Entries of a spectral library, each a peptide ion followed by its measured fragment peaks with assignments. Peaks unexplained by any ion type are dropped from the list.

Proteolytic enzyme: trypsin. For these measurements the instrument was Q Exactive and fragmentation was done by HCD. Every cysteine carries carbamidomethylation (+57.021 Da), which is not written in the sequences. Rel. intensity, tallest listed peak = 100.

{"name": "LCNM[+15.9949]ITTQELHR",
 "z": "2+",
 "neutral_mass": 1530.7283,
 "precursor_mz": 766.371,
 "mz": [175.119, 246.128, 258.108, 262.086, 274.122, 275.081, 312.177, 388.165, 422.118, 425.264, 471.203, 535.200, 554.305, 597.816, 629.818, 682.361, 701.318, 709.827, 734.371, 783.411, 867.433, 884.458, 997.542, 1144.573, 1194.615, 1258.625],
 "intensity": [58, 11, 5, 14, 26, 6, 28, 23, 12, 15, 6, 33, 16, 11, 20, 16, 11, 22, 36, 37, 5, 100, 49, 14, 25, 28],
 "ion": ["y1", "a2", "int QE", "int NM[+15.9949]", "b2", "int CN", "y2", "b3", "int CNM[+15.9949]", "y3", "b4-64", "b4", "y4", "y10-64^2", "y10^2", "y5", "y11-17^2", "y11^2", "precursor-64^2", "y6", "y7-17", "y7", "y8", "y9", "y10-64", "y10"]}
Confidence in the match: 99%

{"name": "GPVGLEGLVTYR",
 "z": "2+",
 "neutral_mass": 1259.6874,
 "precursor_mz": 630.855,
 "mz": [102.055, 127.087, 136.076, 155.082, 175.119, 226.154, 254.150, 311.172, 396.262, 424.257, 538.299, 708.404, 837.446, 950.530, 1007.552, 1106.620],
 "intensity": [10, 45, 80, 93, 31, 23, 23, 16, 23, 10, 15, 52, 60, 21, 100, 25],
 "ion": ["immonium E", "a2", "immonium Y", "b2", "y1", "a3", "b3", "b4", "a5", "b5", "y4", "y6", "y7", "y8", "y9", "y10"]}
Confidence in the match: 99%